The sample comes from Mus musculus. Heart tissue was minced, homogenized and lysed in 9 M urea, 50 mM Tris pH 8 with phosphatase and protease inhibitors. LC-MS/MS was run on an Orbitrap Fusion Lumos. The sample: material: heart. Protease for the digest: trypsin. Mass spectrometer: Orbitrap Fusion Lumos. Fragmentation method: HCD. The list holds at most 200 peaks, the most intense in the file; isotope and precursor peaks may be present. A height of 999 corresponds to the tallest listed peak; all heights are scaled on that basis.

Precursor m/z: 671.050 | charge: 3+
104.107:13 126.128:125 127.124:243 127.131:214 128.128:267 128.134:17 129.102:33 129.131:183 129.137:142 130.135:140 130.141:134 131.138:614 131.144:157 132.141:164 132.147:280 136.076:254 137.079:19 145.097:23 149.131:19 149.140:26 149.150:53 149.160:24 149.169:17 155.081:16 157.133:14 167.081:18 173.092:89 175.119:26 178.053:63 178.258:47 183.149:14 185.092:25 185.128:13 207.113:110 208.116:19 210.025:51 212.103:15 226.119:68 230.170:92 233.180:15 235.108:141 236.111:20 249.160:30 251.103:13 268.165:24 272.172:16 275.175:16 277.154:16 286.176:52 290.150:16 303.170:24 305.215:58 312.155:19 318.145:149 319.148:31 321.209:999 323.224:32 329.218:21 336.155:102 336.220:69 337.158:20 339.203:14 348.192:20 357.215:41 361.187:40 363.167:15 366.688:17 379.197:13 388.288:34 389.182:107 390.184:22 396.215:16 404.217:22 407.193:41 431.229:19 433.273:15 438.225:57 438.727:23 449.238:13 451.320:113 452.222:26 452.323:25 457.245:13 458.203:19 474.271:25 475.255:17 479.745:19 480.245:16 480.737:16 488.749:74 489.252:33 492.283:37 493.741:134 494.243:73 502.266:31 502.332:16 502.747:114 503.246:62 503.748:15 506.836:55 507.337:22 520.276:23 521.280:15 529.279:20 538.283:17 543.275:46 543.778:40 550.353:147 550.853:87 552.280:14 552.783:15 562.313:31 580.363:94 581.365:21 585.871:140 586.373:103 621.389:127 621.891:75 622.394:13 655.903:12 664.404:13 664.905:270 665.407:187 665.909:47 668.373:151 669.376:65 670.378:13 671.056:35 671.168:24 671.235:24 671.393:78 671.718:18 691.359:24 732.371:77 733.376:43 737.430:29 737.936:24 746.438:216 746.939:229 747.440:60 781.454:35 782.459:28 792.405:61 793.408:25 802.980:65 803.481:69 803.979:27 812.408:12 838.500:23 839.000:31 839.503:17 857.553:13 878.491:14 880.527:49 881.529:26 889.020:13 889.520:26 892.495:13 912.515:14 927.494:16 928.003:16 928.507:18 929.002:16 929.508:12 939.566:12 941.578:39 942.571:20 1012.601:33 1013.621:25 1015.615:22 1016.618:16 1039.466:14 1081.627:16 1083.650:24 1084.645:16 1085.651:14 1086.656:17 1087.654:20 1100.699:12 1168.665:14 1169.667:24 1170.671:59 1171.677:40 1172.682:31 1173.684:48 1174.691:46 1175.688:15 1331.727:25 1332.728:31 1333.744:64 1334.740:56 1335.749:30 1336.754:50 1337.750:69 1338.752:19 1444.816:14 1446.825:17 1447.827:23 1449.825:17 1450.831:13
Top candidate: YATALYSAASK(tmtpro)EK(tmtpro) (prob. 0.99)
Mods: a TMTpro tag on K11 and a TMTpro tag on K13
Elemental formula: C79[13C]14H149N17[15N]4O27
Calculated monoisotopic mass: 2010.1283 Da
Intensity explained: 56%
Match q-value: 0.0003
Source protein: ATP synthase peripheral stalk subunit OSCP, mitochondrial (Atp5po, Q9DB20)
Species: Mus musculus
Observed mass: 2010.128 Da
Order not shown by the fragments: Y1-A2
Fragment annotation: [(131.138, "reporter ion"), (132.147, "reporter ion"), (664.905, "y(7)++"), (128.128, "reporter ion"), (136.076, "imm Y"), (127.124, "reporter ion"), (746.939, "y(8)++ iso1"), (746.438, "y(8)++"), (127.131, "reporter ion"), (665.407, "y(7)++ iso1"), (129.131, "reporter ion"), (132.141, "reporter ion"), (131.144, "reporter ion"), (318.145, "b(3)-H2O"), (550.353, "y(4)++"), (129.137, "reporter ion"), (235.108, "b(2)"), (130.135, "reporter ion"), (585.871, "y(5)++"), (130.141, "reporter ion"), (621.389, "y(6)++"), (126.128, "reporter ion"), (451.320, "y(1)"), (207.113, "a(2)"), (389.182, "b(4)-H2O"), (586.373, "y(5)++ iso1"), (336.155, "b(3)"), (580.363, "y(2)"), (550.853, "y(4)++ iso1"), (621.891, "y(6)++ iso1"), (803.481, "y(9)++ iso1"), (802.980, "y(9)++"), (747.440, "y(8)++ iso2"), (305.215, "intact tag"), (506.836, "y(3)++"), (286.176, "internal-TAL"), (665.909, "y(7)++ iso2"), (407.193, "b(4)"), (357.215, "internal-ATAL"), (492.283, "a(5)"), (502.266, "b(5)-H2O"), (839.000, "y(10)++ iso1"), (319.148, "b(3)-H2O iso1"), (737.430, "y(8)-H2O++"), (803.979, "y(9)++ iso2"), (889.520, "y(11)++ iso1"), (452.323, "y(1) iso1"), (737.936, "y(8)-H2O++ iso1"), (268.165, "internal-TAL-H2O"), (838.500, "y(10)++"), (520.276, "b(5)"), (507.337, "y(3)++ iso1"), (390.184, "b(4)-H2O iso1"), (581.365, "y(2) iso1"), (236.111, "b(2) iso1"), (337.158, "b(3) iso1"), (348.192, "internal-ALY"), (137.079, "imm Y iso1"), (208.116, "a(2) iso1"), (128.134, "reporter ion"), (839.503, "y(10)++ iso2"), (521.280, "b(5) iso1"), (622.394, "y(6)++ iso2"), (379.197, "a(4)"), (449.238, "internal-TALY"), (889.020, "y(11)++"), (655.903, "y(7)-H2O++")]